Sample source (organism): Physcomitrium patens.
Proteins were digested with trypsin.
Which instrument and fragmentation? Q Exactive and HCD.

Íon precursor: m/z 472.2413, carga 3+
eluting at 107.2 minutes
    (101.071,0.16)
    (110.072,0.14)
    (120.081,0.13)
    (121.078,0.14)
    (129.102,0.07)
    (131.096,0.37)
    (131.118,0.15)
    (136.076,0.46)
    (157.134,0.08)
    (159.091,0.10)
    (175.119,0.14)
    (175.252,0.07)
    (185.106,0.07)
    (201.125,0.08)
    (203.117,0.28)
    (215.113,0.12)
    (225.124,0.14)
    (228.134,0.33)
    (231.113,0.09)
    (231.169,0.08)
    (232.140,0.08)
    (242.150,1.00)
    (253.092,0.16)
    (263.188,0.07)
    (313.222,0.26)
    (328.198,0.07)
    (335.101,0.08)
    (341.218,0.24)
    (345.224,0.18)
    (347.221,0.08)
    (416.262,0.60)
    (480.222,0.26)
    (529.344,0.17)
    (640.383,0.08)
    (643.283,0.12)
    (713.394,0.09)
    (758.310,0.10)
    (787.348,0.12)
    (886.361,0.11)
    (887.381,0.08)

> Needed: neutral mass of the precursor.
Neutral mass: 1413.702 Da; formula: (m/z − 1.00728) × 3.

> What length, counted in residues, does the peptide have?
The peptide is 12 residues long.

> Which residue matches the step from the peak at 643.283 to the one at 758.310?
The residue mass of aspartate (D) is 115.027, which matches the gap of 115.027.

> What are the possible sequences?
1) HDLNYDQIALGR (99%)

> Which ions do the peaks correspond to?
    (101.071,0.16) imm. Q
    (110.072,0.14) imm. H
    (120.081,0.13) unknown
    (121.078,0.14) unknown
    (129.102,0.07) unknown
    (131.096,0.37) unknown
    (131.118,0.15) unknown
    (136.076,0.46) imm. Y
    (157.134,0.08) unknown
    (159.091,0.10) unknown
    (175.119,0.14) y1
    (175.252,0.07) unknown
    (185.106,0.07) unknown
    (201.125,0.08) unknown
    (203.117,0.28) unknown
    (215.113,0.12) y2-NH3
    (225.124,0.14) unknown
    (228.134,0.33) unknown
    (231.113,0.09) unknown
    (231.169,0.08) unknown
    (232.140,0.08) y2
    (242.150,1.00) internal ALG
    (253.092,0.16) b2
    (263.188,0.07) unknown
    (313.222,0.26) unknown
    (328.198,0.07) y3-NH3
    (335.101,0.08) unknown
    (341.218,0.24) unknown
    (345.224,0.18) y3
    (347.221,0.08) unknown
    (416.262,0.60) y4
    (480.222,0.26) b4
    (529.344,0.17) y5
    (640.383,0.08) y6-NH3
    (643.283,0.12) b5
    (713.394,0.09) unknown
    (758.310,0.10) b6
    (787.348,0.12) unknown
    (886.361,0.11) b7
    (887.381,0.08) unknown

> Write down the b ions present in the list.
b2, b4, b5, b6 and b7.